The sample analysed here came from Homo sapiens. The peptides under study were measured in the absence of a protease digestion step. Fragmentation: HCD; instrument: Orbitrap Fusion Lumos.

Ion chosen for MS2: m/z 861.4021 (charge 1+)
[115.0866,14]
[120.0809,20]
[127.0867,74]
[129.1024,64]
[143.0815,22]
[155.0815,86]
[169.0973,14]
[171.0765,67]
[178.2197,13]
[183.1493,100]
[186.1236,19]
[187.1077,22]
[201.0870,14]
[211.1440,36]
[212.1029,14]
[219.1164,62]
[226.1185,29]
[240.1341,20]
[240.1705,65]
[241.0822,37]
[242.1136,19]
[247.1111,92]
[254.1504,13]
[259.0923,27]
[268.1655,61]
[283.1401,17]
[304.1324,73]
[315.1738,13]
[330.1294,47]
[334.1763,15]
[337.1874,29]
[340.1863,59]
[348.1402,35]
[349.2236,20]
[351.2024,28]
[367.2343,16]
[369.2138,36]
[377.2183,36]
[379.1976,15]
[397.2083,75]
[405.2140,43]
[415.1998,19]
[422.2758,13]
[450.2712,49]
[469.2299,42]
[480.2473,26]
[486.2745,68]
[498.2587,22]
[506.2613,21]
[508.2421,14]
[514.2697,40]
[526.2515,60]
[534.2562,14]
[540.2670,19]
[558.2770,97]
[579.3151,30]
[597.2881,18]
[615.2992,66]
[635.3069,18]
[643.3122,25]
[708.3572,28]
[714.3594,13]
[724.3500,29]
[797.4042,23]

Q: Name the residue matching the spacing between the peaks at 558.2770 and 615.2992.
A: A difference of 57.0222 is observed; it matches glycine (G), residue mass 57.0215.

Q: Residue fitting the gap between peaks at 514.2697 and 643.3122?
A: Difference 129.0425, in line with glutamate (E) (residue mass 129.0426).

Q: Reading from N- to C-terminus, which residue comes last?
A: Residue: alanine (A).

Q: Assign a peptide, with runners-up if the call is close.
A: M(ox)VGPIEEA
How sure: firm

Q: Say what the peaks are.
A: y3 348.14; y5 558.28; y6 615.30; b2 247.11; b3 304.13; b5 514.27; b6 643.31; y2-H2O 201.09; y3-H2O 330.13; y5-H2O 540.27; y6-H2O 597.29; b3-CH4SO 240.13; b4-CH4SO 337.19; b5-CH4SO 450.27; b6-CH4SO 579.32; b7-CH4SO 708.36; a2 219.12; a5 486.27; precursor-CH4SO 797.40; internal-VGP 254.15; internal-GPI 268.17; internal-PIE 340.19; internal-VGPI 367.23; internal-GPIE 397.21; internal-PIEE 469.23

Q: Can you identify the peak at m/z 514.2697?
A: The peak at m/z 514.2697 belongs to b5, i.e. the first 5 residues (MVGPI), charge 1+.

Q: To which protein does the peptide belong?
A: ATP synthase F(1) complex subunit beta, mitochondrial (ATP5F1B, P06576), residues 509 to 516.

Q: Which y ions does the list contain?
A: y3, y5 and y6.

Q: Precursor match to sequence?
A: Calculated m/z 861.4022 implies an error of -0.2 ppm.